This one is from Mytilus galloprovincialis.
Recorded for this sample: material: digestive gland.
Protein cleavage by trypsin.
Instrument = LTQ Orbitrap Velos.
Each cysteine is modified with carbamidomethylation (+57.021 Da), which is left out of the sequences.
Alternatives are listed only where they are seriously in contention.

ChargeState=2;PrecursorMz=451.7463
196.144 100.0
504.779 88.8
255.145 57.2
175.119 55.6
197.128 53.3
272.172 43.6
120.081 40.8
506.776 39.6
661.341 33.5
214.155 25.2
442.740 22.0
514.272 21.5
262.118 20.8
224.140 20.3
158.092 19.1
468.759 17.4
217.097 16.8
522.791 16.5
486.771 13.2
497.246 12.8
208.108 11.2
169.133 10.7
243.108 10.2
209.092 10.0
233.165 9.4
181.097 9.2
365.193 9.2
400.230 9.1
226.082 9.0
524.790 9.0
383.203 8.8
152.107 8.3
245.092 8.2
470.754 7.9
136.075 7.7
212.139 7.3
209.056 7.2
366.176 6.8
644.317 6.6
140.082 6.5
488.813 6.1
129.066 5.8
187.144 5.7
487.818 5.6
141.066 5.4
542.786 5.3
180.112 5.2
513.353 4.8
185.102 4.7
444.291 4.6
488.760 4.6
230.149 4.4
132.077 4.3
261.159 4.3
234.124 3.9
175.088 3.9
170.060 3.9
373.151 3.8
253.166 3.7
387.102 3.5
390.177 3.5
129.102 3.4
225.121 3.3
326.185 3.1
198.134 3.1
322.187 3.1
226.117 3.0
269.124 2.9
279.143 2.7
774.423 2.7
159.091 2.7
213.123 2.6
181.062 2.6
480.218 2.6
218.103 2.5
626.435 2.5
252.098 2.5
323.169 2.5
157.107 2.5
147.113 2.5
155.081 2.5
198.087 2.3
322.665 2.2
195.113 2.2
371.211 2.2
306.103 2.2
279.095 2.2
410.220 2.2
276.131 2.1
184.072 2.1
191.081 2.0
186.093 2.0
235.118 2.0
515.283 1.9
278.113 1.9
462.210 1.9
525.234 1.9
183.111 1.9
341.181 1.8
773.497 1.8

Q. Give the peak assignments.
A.
ion	m/z
y1	175.119
y2	272.172
y3	400.230
y4	514.272
y5	661.341
y6	774.423
y1-H2O	157.107
y1-NH3	158.092
y2-NH3	255.145
y3-NH3	383.203
y4-NH3	497.246
y5-NH3	644.317
y5-NH3(2+)	322.665
b2-H2O	224.140
b2-NH3	225.121
b3-H2O	371.211
a2	214.155
precursor-H2O(2+)	442.740
internal FNQ	390.177
imm F	120.081

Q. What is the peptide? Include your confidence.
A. QLFNQPR
Confidence: very high

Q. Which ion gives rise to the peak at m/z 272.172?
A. That's y2 at m/z 272.172, in other words the last 2 residues (PR), charge 1+.

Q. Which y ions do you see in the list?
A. y1, y2, y3, y4, y5 and y6.

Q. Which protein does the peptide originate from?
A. Na(+)/H(+) exchange regulatory cofactor NHE-RF1 (MGAL_10B090183, A0A8B6EU84), residues 300 to 306.